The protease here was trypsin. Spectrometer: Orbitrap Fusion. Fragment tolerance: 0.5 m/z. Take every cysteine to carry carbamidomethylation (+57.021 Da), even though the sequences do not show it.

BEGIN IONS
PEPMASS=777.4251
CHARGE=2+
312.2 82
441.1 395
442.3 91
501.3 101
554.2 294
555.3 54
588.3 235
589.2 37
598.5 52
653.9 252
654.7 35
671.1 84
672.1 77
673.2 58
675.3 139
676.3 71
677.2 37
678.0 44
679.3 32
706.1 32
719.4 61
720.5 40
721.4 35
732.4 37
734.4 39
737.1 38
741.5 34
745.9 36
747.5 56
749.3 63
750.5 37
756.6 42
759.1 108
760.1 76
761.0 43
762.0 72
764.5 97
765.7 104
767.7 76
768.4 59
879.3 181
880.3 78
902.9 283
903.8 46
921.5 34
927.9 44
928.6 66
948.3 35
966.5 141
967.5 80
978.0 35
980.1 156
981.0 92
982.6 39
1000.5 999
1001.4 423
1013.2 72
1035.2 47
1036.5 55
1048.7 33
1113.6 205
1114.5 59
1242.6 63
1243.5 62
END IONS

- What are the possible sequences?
  (+42.01)-AVVELPDLSSPSGLK [high]

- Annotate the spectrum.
  312.2	b3
441.1	b4
442.3	b4 13C
501.3	y5
554.2	b5
555.3	b5 13C
588.3	y6
589.2	y6 13C
675.3	y7
676.3	y7 13C
768.4	parent-H2O^2
879.3	b8
880.3	b8 13C
966.5	b9
967.5	b9 13C
982.6	y10-H2O
1000.5	y10
1001.4	y10 13C
1113.6	y11
1114.5	y11 13C
1242.6	y12
1243.5	y12 13C

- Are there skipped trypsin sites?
  No, none.

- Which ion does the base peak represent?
  For m/z 1000.5, the assignment is y10: the last 10 residues (PDLSSPSGLK), charge 1+.

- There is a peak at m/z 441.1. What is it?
  Peak at m/z 441.1, assigned b4: the first 4 residues (AVVE), charge 1+.